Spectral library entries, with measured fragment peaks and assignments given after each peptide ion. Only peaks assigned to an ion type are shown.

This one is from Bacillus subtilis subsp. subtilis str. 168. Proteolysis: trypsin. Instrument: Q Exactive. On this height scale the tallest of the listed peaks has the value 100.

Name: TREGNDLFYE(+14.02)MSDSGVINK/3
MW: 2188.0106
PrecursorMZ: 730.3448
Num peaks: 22
102.055 9 immonium E
104.053 9 immonium M
120.081 74 immonium F
129.103 24 y1-H2O
130.087 8 y1-NH3
136.076 100 immonium Y
147.113 12 y1
244.130 8 y2-NH3
261.157 27 y2
279.134 10 YE(+14.02)-CO internal
307.129 8 YE(+14.02) internal
374.241 23 y3
617.362 8 y6
673.290 45 b6
786.378 43 b7
819.419 28 y8
905.445 13 a8
933.443 61 b8
950.456 39 y9
1093.518 13 y10
1096.508 32 b9
1256.587 5 y11
Confidence: 90%

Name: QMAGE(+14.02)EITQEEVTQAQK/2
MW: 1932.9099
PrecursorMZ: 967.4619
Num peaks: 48
101.071 13 a1
129.102 15 y1-H2O
130.087 13 y1-NH3
147.113 19 y1
173.092 9 GE(+14.02)-CO internal
200.104 6 QA internal
201.087 19 GE(+14.02) internal
230.114 13 TQ internal
232.112 41 a2
242.096 15 b2-H2O
243.078 9 b2-NH3
257.162 12 y2-H2O
258.145 12 y2-NH3
260.107 38 b2
272.124 16 AGE(+14.02) internal
273.109 16 E(+14.02)E internal
275.171 18 y2
313.133 12 b3-H2O
314.118 28 b3-NH3
330.130 15 GE(+14.02)E internal
331.145 33 b3
346.209 38 y3
371.139 49 b4-NH3
388.169 5 b4
401.167 21 AGE(+14.02)E internal
457.242 11 y4-NH3
474.272 20 y4
513.208 5 b5-H2O
514.193 47 b5-NH3
575.315 71 y5
642.254 10 b6-H2O
643.242 25 b6-NH3
660.267 5 b6
674.383 24 y6
755.340 8 b7-H2O
803.426 22 y7
914.453 4 y8-H2O
932.470 32 y8
958.453 10 p-H2O 2+
1043.495 7 y9-NH3
1060.529 18 y9
1161.570 100 y10
1274.658 47 y11
1385.692 4 y12-H2O
1403.709 30 y12
1570.700 4 b14-H2O
1603.781 8 y14
1674.815 18 y15
Confidence: 90%

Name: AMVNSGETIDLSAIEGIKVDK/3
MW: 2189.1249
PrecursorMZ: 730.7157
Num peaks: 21
102.056 11 immonium E
104.053 9 immonium M
129.103 46 y1-H2O
130.086 17 y1-NH3
147.113 40 y1
175.090 97 a2
203.085 100 b2
262.141 13 y2
302.152 10 b3
361.209 10 y3
489.303 15 y4
659.410 17 y6
788.451 34 y7
844.453 17 y16 2+
901.535 14 y8
936.496 10 y18-NH3 2+
972.565 14 y9
1059.603 21 y10
1287.713 26 y12
1774.951 21 y17
1888.969 20 y18
Confidence: 99%